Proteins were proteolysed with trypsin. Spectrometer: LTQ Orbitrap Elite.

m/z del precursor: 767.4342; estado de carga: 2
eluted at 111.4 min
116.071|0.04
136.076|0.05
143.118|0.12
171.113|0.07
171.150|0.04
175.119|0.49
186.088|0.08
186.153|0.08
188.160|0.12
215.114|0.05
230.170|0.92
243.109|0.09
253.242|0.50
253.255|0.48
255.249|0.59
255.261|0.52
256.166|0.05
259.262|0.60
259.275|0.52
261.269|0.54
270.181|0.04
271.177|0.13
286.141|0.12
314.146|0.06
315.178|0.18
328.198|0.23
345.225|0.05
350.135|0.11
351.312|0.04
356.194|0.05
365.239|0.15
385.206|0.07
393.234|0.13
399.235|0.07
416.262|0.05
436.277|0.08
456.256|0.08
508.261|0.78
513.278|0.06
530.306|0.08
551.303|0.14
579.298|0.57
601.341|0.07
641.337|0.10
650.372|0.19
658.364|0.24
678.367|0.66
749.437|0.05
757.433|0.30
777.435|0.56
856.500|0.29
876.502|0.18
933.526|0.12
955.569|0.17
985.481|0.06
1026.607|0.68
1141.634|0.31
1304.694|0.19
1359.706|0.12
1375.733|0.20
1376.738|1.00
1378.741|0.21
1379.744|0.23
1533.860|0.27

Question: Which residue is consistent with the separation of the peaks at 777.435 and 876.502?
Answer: Difference 99.067, in line with valine (V) (residue mass 99.068).

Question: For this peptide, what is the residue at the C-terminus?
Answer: Arginine, i.e. R.

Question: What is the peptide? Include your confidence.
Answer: (tmt)-YDAVVVGAGGAGLR
Assignment confidence: 99%

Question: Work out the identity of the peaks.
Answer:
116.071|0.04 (n/a)
136.076|0.05 (imm(Y))
143.118|0.12 (AV-CO internal)
171.113|0.07 (AV internal)
171.150|0.04 (n/a)
175.119|0.49 (y1)
186.088|0.08 (GAG internal)
186.153|0.08 (n/a)
188.160|0.12 (n/a)
215.114|0.05 (n/a)
230.170|0.92 (tag ion)
243.109|0.09 (GAGG internal)
253.242|0.50 (n/a)
253.255|0.48 (n/a)
255.249|0.59 (n/a)
255.261|0.52 (n/a)
256.166|0.05 (VVG internal)
259.262|0.60 (n/a)
259.275|0.52 (n/a)
261.269|0.54 (n/a)
270.181|0.04 (AVV internal)
271.177|0.13 (y2-NH3)
286.141|0.12 (DAV internal)
314.146|0.06 (n/a)
315.178|0.18 (n/a)
328.198|0.23 (y3-NH3)
345.225|0.05 (y3)
350.135|0.11 (n/a)
351.312|0.04 (n/a)
356.194|0.05 (n/a)
365.239|0.15 (a1)
385.206|0.07 (DAVV internal)
393.234|0.13 (b1)
399.235|0.07 (y4-NH3)
416.262|0.05 (y4)
436.277|0.08 (n/a)
456.256|0.08 (y5-NH3)
508.261|0.78 (b2)
513.278|0.06 (y6-NH3)
530.306|0.08 (y6)
551.303|0.14 (a3)
579.298|0.57 (b3)
601.341|0.07 (y7)
641.337|0.10 (y8-NH3)
650.372|0.19 (a4)
658.364|0.24 (y8)
678.367|0.66 (b4)
749.437|0.05 (a5)
757.433|0.30 (y9)
777.435|0.56 (b5)
856.500|0.29 (y10)
876.502|0.18 (b6)
933.526|0.12 (b7)
955.569|0.17 (y11)
985.481|0.06 (n/a)
1026.607|0.68 (y12)
1141.634|0.31 (y13)
1304.694|0.19 (n/a)
1359.706|0.12 (n/a)
1375.733|0.20 (n/a)
1376.738|1.00 (n/a)
1378.741|0.21 (n/a)
1379.744|0.23 (n/a)
1533.860|0.27 (precursor)